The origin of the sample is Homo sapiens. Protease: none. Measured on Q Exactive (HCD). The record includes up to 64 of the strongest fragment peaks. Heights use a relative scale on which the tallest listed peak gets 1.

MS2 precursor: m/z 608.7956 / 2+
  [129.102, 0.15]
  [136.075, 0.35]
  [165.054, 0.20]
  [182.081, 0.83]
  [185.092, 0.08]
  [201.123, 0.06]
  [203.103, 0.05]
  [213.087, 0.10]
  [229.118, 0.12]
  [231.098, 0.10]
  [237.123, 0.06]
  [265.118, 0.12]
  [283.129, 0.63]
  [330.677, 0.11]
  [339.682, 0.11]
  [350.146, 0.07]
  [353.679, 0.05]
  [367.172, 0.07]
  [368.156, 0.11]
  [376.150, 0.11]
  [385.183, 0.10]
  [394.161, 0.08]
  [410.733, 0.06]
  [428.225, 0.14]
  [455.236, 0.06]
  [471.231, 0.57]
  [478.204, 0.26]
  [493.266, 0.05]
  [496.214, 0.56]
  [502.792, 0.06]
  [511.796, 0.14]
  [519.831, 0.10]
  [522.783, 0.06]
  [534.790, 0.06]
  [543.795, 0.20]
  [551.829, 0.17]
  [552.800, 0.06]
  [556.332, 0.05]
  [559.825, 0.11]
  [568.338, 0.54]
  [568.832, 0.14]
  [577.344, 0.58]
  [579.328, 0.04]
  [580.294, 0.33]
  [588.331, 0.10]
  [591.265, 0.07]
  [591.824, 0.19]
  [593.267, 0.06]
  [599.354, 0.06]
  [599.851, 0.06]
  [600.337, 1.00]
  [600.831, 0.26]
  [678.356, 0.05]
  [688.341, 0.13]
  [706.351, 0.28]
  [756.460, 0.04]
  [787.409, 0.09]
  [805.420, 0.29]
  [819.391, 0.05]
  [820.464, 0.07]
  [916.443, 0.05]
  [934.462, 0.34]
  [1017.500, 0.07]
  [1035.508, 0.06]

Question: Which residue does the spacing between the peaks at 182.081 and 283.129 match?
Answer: Peak-to-peak difference 101.048; matches threonine (T), residue mass 101.048.

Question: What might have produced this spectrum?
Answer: ETHQPIVETY (99%)

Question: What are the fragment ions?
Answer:
immonium Y	136.075
y1	182.081
VE-CO internal	201.123
a2	203.103
b2-H2O	213.087
VE internal	229.118
b2	231.098
y2-H2O	265.118
y2	283.129
b3-H2O	350.146
b6^2+	353.679
THQ internal	367.172
b3	368.156
y3-H2O	394.161
b4-H2O	478.204
b4	496.214
b5	593.267
a6	678.356
b6-H2O	688.341
b6	706.351
b7-H2O	787.409
b7	805.420
b8-H2O	916.443
b8	934.462
b9-H2O	1017.500
b9	1035.508

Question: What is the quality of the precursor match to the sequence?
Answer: The computed m/z is 608.7959; the error is therefore -0.4 ppm.

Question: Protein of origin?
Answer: Conserved oligomeric Golgi complex subunit 4 (COG4, Q9H9E3), residues 284 to 293.